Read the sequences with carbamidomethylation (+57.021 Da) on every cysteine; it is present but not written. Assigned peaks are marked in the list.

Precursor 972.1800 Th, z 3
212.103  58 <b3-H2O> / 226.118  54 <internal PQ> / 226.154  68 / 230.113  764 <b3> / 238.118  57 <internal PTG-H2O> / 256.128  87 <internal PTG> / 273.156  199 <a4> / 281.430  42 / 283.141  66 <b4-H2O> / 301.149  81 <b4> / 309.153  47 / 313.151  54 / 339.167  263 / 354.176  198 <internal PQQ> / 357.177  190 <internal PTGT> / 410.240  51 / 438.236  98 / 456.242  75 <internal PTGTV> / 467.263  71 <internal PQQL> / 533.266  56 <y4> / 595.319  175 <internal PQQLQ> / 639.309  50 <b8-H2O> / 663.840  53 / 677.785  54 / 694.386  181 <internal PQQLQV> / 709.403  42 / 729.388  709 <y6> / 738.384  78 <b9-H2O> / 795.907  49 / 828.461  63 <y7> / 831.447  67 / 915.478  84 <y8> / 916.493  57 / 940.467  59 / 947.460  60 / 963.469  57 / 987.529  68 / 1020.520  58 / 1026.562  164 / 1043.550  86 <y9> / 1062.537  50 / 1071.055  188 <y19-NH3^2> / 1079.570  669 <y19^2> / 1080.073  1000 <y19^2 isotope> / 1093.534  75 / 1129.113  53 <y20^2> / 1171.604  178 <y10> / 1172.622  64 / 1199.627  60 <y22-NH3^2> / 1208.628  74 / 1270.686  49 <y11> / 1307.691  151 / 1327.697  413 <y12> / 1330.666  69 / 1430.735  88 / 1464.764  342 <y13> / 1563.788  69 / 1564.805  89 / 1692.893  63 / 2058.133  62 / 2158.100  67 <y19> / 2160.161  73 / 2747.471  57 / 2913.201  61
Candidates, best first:
1. TAGAPTGTVPQQLQVHGVQQSVPVTQER via the M+1 peak	0.85
Molecular formula: C124H205N39O42
Theoretical neutral mass: 2912.5104 Da
Taxon: Homo sapiens

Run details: Derived from Homo sapiens. Recorded for this sample: material: lung tissue; clinical group: lung squamous cell carcinoma tumor; method: label-free LC-MS/MS, Q Exactive, basic reversed-phase fractionation; fraction: bRPLC fraction 08. The digestion used trypsin. Peptides were fragmented with HCD.